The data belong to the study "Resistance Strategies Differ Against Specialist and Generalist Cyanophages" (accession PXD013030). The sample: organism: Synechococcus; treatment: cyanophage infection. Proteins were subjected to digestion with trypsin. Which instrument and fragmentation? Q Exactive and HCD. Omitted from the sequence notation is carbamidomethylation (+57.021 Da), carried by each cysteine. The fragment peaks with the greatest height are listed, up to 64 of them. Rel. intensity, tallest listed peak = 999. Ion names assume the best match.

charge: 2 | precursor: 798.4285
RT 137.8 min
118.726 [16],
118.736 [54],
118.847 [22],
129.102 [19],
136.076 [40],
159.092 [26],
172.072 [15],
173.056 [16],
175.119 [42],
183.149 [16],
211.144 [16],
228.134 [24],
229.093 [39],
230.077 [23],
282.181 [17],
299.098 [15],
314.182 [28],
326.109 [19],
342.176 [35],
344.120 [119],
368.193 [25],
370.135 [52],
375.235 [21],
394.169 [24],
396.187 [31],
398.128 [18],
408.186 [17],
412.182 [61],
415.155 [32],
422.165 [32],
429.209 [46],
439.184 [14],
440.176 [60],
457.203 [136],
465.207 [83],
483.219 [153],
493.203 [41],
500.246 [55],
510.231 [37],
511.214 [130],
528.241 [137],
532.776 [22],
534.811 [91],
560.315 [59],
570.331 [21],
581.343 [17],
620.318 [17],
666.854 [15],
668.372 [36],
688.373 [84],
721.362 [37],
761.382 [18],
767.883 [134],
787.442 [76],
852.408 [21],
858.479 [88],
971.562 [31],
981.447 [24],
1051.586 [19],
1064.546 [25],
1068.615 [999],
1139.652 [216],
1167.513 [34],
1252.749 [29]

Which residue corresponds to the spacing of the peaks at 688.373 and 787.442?
A gap of 99.069 fits valine (V), residue mass 99.068.

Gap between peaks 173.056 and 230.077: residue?
They sit 57.021 apart, and that matches glycine (G) (residue mass 57.021).

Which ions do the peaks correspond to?
175.119 = y1; 375.235 = y3; 560.315 = y5; 688.373 = y6; 787.442 = y7; 858.479 = y8; 971.562 = y9; 1068.615 = y10; 534.811 = y10^2+; 1139.652 = y11; 570.331 = y11^2+; 173.056 = b2; 230.077 = b3; 344.120 = b4; 457.203 = b5; 528.241 = b6; 1051.586 = y10-NH3; 326.109 = b4-H2O; 440.176 = b5-NH3; 510.231 = b6-H2O; 511.214 = b6-NH3; 429.209 = a5; 500.246 = a6; 172.072 = int(GN); 183.149 = int(PL-CO); 211.144 = int(PL); 228.134 = int(NL); 229.093 = int(GGN); 282.181 = int(LAP); 342.176 = int(GGNL)

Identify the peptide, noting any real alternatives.
1. DGGNLAPLAVQGQSLR (firm)